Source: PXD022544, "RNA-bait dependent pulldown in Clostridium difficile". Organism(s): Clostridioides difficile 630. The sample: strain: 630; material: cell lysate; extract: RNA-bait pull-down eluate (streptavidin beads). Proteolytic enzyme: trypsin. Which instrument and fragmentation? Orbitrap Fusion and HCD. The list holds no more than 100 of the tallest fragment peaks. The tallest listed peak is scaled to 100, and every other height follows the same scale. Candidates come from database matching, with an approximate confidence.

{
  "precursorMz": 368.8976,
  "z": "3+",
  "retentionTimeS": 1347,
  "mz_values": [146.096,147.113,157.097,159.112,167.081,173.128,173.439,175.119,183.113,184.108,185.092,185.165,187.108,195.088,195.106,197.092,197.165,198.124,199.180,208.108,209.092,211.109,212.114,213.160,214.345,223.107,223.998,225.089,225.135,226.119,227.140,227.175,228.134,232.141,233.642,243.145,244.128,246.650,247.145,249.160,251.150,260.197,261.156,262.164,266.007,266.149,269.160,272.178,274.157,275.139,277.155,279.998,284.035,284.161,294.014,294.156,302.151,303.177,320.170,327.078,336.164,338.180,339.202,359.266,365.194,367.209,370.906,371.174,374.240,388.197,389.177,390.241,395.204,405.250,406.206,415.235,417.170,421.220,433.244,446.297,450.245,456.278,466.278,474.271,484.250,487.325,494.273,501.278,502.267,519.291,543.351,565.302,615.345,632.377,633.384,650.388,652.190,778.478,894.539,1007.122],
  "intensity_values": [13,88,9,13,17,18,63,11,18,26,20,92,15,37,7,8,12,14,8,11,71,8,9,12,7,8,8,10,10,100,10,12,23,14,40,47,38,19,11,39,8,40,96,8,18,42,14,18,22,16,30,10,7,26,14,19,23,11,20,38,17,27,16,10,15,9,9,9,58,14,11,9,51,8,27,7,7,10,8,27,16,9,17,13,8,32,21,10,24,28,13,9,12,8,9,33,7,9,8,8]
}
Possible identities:
* VINKYILNK 99%
Precursor error: +0.6 ppm
Bond coverage: 7 of 8
Source protein: Hydrolase, HAD superfamily, subfamily IIB (CD630_23590, Q185N0)
Location: 263-271
Identified fragments: 147.113 -> y1 | 261.156 -> y2 | 374.240 -> y3 | 487.325 -> y4 | 650.388 -> y5 | 778.478 -> y6 | 213.160 -> b2 | 243.145 -> y2-H2O | 244.128 -> y2-NH3 | 185.165 -> a2 | 390.241 -> int YIL | 405.250 -> int KYI | 406.206 -> int NKY | 519.291 -> int INKY